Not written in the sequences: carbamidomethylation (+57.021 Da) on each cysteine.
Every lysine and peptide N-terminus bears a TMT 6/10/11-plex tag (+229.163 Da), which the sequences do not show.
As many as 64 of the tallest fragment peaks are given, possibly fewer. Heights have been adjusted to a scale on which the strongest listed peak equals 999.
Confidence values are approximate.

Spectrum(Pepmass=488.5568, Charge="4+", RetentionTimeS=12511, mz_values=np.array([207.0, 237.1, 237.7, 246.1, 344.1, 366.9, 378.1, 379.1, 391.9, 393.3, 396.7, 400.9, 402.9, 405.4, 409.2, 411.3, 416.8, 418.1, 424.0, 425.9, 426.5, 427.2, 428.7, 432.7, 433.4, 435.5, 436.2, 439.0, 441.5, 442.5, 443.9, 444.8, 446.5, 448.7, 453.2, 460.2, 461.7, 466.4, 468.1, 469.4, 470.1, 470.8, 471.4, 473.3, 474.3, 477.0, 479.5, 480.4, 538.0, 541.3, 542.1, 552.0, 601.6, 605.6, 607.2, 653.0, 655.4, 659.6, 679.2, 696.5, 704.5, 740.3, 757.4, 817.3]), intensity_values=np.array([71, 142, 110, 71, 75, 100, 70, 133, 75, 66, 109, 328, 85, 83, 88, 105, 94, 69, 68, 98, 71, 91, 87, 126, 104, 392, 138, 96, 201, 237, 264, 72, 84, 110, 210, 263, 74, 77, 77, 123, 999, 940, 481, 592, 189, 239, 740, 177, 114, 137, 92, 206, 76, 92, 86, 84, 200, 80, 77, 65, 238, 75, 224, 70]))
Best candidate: FIGPILQAPAAVAPK, probability 90%
Modified residues: only the fixed ones
Calculated monoisotopic mass: 1950.2072 Da
Matched intensity: 13%
Bond coverage: 5 of 14
Matched peaks: 393.3: y6^2, 473.3: y2, 474.3: y2 iso1, 541.3: y9^2, 696.5: y5-H2O, 704.5: b12^2, 757.4: b5

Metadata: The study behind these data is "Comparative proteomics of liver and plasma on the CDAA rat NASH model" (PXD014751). The sample material stems from Rattus norvegicus. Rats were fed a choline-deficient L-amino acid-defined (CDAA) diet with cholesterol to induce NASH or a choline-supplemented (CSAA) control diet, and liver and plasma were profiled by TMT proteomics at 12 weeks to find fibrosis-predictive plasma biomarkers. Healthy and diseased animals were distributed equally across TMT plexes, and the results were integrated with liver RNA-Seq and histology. Sample details: strain: Han Wistar (RjHan:WI); time: 12 weeks on diet; diet: CDAA and CSAA animals mixed in one TMT plex. The peptides result from digestion with trypsin. Precursors were fragmented using CID; instrument: Orbitrap Fusion Lumos. Low-resolution MS/MS; allow 0.5 m/z on fragment masses.